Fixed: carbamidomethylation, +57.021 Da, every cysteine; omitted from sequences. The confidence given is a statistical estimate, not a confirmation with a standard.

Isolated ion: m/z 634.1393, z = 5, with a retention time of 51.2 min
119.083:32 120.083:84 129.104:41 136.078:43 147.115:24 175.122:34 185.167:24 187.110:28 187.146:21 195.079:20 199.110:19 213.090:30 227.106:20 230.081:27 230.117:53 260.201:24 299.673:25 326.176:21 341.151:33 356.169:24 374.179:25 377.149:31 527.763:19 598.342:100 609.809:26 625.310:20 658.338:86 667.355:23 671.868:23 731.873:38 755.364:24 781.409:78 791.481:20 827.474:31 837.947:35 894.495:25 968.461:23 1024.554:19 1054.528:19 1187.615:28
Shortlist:
1) TQSAKPITPENPDLIVFPHIEVDNQAHR [0.90]
Mods: none | Molecular formula: C140H220N40O44 | Calculated mass: 3165.6207 Da | Error: +12.4 ppm | Bonds covered: 11 of 27 | Protein: Response regulator transcription factor (RAK27_17465, A0AAW9JV89) | Location: 123-150 | Taxon: Carnobacterium maltaromaticum | Neutral mass: 3165.660 Da | Stretches of unproven order: T1-Q2, S3-T8, P9-N11, P12-D13, H19-I20, E21-H27
Identified fragments:
- y(11)++, 658.34
- F immonium, 120.08
- y(13)++, 781.41
- b(2), 230.12
- y(12)++, 731.87
- y(14)++, 837.95
- y(1), 175.12
- internal PEN, 341.15
- b(8), 827.47
- b(2)-NH3, 213.09
- internal DN, 230.08
- y(10)++, 609.81
- y(15)++, 894.50
- y(8), 968.46
- y(17)+++, 667.36
- internal PDL, 326.18
- internal PE, 227.11
- internal TP, 199.11

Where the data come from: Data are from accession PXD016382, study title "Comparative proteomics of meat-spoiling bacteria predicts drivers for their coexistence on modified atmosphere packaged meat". Recorded for this sample: material: bacterial cells; medium: meat simulation medium; time: exponential growth phase. Enzyme: trypsin. The fragmentation method was HCD, and the measurements were made on Q Exactive HF-X.